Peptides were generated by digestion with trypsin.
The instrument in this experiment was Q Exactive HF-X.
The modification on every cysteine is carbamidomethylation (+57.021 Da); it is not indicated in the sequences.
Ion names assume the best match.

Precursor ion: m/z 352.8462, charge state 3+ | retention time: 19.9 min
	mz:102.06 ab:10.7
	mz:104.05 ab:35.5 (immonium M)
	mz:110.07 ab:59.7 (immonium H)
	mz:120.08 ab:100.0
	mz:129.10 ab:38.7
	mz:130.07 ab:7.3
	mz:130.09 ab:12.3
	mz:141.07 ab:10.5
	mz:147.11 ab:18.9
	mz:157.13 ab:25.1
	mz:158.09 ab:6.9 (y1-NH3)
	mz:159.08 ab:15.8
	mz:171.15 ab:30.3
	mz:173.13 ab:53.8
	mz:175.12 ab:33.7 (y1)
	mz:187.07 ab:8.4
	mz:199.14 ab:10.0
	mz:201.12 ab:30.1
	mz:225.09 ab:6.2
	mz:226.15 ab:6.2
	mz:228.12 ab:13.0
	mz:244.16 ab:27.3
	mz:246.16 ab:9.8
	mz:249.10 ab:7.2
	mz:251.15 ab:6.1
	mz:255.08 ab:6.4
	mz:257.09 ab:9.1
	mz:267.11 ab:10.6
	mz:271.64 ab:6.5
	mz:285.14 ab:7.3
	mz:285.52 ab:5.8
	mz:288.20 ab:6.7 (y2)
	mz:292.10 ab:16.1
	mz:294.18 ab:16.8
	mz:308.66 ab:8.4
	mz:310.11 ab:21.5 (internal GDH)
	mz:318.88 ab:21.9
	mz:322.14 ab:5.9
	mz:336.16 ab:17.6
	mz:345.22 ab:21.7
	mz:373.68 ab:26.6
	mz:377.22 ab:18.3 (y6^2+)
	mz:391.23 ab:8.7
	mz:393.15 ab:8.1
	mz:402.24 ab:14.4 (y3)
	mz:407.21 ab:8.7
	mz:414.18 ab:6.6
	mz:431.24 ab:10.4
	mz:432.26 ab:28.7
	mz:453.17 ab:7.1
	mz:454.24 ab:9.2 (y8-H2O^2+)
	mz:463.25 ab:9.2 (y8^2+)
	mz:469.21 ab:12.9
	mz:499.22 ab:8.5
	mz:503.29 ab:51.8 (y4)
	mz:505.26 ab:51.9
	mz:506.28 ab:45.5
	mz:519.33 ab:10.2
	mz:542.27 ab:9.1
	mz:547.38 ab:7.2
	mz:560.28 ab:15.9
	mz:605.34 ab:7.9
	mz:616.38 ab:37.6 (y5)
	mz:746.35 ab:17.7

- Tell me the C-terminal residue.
  Arginine [R].

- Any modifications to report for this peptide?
  Negative.

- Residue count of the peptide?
  It contains 9 residues.

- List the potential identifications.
  MGDHLTNLR (99%)

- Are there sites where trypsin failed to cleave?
  Count: 0.